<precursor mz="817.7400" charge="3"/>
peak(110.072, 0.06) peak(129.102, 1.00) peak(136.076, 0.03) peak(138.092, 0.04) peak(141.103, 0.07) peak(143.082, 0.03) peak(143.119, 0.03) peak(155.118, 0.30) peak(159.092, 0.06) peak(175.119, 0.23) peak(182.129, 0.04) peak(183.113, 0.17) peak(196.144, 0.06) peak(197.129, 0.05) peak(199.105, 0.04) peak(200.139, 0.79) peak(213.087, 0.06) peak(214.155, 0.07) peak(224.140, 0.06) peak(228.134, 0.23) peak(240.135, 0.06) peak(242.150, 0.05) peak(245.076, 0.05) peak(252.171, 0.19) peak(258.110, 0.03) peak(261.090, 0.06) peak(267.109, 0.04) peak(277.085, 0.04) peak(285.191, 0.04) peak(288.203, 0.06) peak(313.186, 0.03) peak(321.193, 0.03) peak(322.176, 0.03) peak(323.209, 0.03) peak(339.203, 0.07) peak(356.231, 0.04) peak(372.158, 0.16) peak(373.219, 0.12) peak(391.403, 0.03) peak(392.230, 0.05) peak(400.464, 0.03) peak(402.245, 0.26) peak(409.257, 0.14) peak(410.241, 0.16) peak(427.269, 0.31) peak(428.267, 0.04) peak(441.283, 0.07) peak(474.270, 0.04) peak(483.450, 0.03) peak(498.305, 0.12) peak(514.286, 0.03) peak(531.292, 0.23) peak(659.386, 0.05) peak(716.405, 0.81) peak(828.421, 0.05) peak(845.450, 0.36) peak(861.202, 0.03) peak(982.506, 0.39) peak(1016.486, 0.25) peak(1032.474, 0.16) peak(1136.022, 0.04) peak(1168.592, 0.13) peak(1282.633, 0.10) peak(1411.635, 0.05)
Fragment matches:
- y1 +R, 175.12
- y2 +I, 288.20
- y3 +N, 402.25
- y4 +E, 531.29
- y5 +K, 659.39
- y6 +G, 716.41
- y7 +E, 845.45
- y8 +H, 982.51
- y9 +W, 1168.59
- y10 +N, 1282.63
- b2 +(+42.01)-GK, 228.13
- b3 +K, 356.23
- b4 +A, 427.27
- b5 +A, 498.31
- y5-H2O²⁺, 321.19
- y7-NH3, 828.42
- b3-NH3, 339.20
- b4-H2O, 409.26
- b4-NH3, 410.24
- b18-H2O²⁺, 1016.49
- a2, 200.14
- int. AA, 143.08
- int. AGI, 242.15
- int. DE, 245.08
- int. EQ, 258.11
- int. HE, 267.11
- int. AAGI, 313.19
- imm(H), 110.07
- imm(W), 159.09
Peptide matches:
* (+42.01)-GKKAAGIDEQENWHEGKENIR 0.99
Elemental formula: C104H163N33O36
Calculated monoisotopic mass: 2450.1938 Da
Mass error: +1.8 ppm
Share of listed intensity explained: 61%
Protein: Cytosol aminopeptidase (LAP3, P28838)
Residues: 102-122
Species: Homo sapiens
Order not shown by the fragments: G1-K2, G6-E11

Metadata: The biological source of the sample is Homo sapiens. How were the ions fragmented? By HCD.